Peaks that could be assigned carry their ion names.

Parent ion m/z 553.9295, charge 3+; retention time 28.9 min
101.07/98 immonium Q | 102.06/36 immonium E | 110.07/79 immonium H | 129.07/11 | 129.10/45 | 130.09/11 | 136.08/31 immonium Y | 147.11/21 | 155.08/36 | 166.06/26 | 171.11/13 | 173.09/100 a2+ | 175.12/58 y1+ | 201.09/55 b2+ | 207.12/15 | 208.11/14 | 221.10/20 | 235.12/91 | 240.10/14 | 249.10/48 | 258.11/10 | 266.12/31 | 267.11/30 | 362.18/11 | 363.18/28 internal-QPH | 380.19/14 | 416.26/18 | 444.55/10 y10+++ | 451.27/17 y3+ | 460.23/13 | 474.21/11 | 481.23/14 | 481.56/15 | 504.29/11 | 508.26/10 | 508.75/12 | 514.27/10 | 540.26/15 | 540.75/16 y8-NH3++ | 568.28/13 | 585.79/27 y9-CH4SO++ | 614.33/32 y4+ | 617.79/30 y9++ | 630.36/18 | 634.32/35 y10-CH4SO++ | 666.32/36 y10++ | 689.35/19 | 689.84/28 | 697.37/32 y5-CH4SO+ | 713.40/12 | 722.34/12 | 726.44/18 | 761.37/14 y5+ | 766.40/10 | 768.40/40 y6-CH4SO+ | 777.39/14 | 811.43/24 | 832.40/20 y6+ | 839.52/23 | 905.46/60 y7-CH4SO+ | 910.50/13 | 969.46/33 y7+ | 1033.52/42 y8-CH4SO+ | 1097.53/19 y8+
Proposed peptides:
1. AEQPHQHAM[Oxidation]YYLR: confident, 99%
Modifications: oxidation on M9; Chemical formula: C73H106N22O21S; Precursor error: +2.6 ppm; Share of listed intensity explained: 54%; Bonds covered: 10 of 12; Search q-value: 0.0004; Source protein: Insulin-degrading enzyme (IDE, P14735); Residues: 675-687; Taxon: Homo sapiens; Order taken from the database: A1-E2, Y11-L12

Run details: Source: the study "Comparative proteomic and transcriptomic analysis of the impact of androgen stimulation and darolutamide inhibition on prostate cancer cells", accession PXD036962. Organism(s): Homo sapiens. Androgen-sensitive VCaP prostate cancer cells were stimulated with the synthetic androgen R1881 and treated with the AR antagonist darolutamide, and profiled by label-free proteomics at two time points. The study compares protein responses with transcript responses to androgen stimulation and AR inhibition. Digestion: trypsin. Acquisition: HCD on Q Exactive Plus.